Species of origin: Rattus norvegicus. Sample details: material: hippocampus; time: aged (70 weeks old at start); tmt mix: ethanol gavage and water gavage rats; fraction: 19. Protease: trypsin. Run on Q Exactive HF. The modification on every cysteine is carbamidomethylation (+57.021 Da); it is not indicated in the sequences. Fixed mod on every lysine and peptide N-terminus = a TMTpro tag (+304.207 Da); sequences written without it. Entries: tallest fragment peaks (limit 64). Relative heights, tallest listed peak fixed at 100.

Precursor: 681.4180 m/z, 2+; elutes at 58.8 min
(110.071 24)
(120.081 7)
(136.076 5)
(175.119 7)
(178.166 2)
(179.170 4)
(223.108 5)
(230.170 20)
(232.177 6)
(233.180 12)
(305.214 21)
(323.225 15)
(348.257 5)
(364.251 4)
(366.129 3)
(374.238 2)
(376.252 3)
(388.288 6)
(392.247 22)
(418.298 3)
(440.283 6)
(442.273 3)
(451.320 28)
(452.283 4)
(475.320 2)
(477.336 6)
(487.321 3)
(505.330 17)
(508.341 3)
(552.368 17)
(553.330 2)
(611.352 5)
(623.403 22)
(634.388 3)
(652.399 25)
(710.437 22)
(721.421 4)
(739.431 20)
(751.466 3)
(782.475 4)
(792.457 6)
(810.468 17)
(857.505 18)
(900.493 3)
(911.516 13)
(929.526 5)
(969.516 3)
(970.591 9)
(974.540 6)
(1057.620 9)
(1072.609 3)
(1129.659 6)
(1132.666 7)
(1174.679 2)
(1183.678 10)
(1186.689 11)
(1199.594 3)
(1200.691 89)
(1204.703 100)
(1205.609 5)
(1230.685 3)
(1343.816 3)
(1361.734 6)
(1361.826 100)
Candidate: SLFSATK
Assignment confidence: 99%
Calculated monoisotopic mass: 1360.8211 Da
Precursor error: +0.2 ppm
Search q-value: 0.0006
From protein: Trafficking protein particle complex subunit 8 (Trappc8, F1M9W9)
Position in protein: 384-390
Measured neutral mass: 1360.821 Da
Residues the ladder does not order: none
Annotated peaks: 451.320 = y1+ | 552.368 = y2+ | 623.403 = y3+ | 710.437 = y4+ | 857.505 = y5+ | 970.591 = y6+ | 392.247 = b1+ | 505.330 = b2+ | 652.399 = b3+ | 739.431 = b4+ | 810.468 = b5+ | 911.516 = b6+ | 487.321 = b2-H2O+ | 634.388 = b3-H2O+ | 721.421 = b4-H2O+ | 792.457 = b5-H2O+ | 364.251 = a1+ | 477.336 = a2+ | 782.475 = a5+ | 1361.826 = precursor+ | 120.081 = imm. F | 305.214 = intact tag